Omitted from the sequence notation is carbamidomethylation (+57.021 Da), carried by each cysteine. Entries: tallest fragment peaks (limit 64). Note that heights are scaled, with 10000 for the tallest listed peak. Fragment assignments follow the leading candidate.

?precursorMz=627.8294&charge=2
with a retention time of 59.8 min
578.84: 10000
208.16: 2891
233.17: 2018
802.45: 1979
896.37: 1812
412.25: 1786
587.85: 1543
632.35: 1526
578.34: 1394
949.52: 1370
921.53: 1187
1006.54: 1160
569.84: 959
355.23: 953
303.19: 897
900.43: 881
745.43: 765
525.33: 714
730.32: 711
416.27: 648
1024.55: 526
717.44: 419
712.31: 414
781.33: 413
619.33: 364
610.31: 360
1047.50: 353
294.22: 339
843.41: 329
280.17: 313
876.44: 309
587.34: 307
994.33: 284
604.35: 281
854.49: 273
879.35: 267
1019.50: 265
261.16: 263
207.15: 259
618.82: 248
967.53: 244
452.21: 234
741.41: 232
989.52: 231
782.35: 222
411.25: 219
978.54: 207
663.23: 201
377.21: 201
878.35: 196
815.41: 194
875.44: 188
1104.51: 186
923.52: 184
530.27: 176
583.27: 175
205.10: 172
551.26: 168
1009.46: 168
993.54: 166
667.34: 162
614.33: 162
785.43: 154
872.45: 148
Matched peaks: 578.84 parent-H3PO4++, 208.16 y2, 802.45 b8-H3PO4, 412.25 y4, 632.35 b6-H3PO4, 949.52 b9-H3PO4, 1006.54 b10-H3PO4, 355.23 y3, 303.19 b3-H3PO4, 900.43 b8, 745.43 b7-H3PO4, 525.33 y5, 730.32 b6, 416.27 b4-H3PO4, 712.31 b6-H2O, 619.33 parent-H2O++ isotope, 1047.50 b9, 843.41 b7, 854.49 y8, 1019.50 a9, 618.82 parent-H2O++, 741.41 y7, 815.41 a7, 1104.51 b10, 923.52 y9-H3PO4, 583.27 b5-H2O, 205.10 internal-GF
Sequence: R[+6.0201]AS[+79.9663]LSEIGFGK[+4.0251] (prob. 0.99)
Molecular formula: C45[13C]6H82[2H]4N15O19P | Mass error: +2.2 ppm | Share of listed intensity explained: 64% | Cleavages seen: 7 of 10 | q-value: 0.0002 | Protein: Cyclin-dependent kinase 17 (CDK17, Q00537) | Residues: 178-188 | Measured neutral mass: 1253.644 Da | Stretches of unproven order: R1-S3, S5-E6

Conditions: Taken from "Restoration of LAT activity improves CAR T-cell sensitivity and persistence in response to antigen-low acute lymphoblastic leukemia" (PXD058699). Source organism: Homo sapiens. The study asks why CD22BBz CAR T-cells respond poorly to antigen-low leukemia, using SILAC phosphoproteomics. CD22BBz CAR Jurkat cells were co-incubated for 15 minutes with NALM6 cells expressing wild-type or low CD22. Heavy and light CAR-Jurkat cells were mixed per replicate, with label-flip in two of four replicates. Experimental condition: strain: Jurkat (CD22BBz CAR clone) co-incubated with NALM6; material: cells; time: 15 min co-incubation; extract: phosphopeptides (TiO2 and Fe-NTA enrichment); fraction: high pH fraction 6. Protease for the digest: trypsin. Precursors were fragmented using HCD; instrument: Q Exactive HF-X.